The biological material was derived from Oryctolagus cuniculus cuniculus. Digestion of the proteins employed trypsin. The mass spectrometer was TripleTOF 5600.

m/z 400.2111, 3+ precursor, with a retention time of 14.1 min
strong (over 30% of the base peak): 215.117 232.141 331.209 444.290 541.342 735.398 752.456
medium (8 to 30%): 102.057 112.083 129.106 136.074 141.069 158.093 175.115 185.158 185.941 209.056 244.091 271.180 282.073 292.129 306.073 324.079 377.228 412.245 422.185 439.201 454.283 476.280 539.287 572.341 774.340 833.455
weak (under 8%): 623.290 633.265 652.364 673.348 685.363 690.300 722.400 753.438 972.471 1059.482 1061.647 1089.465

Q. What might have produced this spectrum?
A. NENAQTPLVGR
Certainty: 99%

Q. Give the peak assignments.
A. 158.093 y1-NH3; 215.117 y2-NH3; 232.141 y2; 244.091 b2; 271.180 y5^2; 331.209 y3; 412.245 y8-H2O^2; 444.290 y4; 541.342 y5; 753.438 y7-NH3

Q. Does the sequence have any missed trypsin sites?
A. No, none.